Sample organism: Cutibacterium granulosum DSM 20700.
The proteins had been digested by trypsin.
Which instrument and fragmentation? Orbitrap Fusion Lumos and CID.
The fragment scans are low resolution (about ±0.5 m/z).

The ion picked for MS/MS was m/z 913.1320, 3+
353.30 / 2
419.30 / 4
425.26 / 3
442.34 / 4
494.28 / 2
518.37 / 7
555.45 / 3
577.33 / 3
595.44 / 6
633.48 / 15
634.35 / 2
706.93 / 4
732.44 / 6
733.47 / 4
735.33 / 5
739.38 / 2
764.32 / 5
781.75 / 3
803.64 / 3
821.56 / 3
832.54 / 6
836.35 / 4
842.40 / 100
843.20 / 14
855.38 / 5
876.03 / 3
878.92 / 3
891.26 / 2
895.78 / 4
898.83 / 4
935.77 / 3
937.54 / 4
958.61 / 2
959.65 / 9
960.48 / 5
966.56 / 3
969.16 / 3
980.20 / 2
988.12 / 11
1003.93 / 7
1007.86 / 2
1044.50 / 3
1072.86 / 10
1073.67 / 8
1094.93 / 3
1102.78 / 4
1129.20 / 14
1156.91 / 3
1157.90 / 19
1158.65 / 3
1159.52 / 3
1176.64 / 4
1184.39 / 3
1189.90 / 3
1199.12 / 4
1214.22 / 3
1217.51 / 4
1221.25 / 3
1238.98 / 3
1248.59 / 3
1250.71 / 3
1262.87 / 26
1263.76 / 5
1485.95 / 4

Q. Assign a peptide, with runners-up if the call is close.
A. LTPLGLWNAMATGHDAEQVVDVLMR [high]

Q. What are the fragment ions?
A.
mz,ion
419.30,y3+
425.26,b4+
518.37,y4+
595.44,b6+
633.48,y5+
634.35,y5+ iso1
959.65,y8+
960.48,y8+ iso1
966.56,b9+

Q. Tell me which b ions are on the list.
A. b4, b6 and b9.

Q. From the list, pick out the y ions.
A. y3, y4, y5 and y8.